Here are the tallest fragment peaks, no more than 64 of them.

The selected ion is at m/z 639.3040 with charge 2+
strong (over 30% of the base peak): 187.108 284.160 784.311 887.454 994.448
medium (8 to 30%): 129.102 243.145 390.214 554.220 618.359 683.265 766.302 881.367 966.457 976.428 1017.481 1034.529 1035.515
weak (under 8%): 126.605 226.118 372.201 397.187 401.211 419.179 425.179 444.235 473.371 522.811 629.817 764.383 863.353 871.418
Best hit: TEGHEETPLPPA [0.99]
Elemental formula: C55H84N14O21
Theoretical neutral mass: 1276.5935 Da
Cleavages seen: 7 of 11
Taxon: Rattus norvegicus
Peptide ends: one end was not made by the enzyme
Stretches of unproven order: T1-H4, P11-A12
Assigned peaks: {"y2+": 187.108, "y3+": 284.160, "b4+": 425.179, "b5+": 554.220, "b6+": 683.265, "b7-H2O+": 766.302, "b7+": 784.311, "b8-H2O+": 863.353, "b8+": 881.367, "a9+": 966.457, "b9+": 994.448}

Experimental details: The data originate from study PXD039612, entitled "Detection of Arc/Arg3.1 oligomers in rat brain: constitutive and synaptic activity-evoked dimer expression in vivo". Sample: Rattus norvegicus. Protease: trypsin. The instrument was Orbitrap Exploris 480, and the fragmentation method was HCD.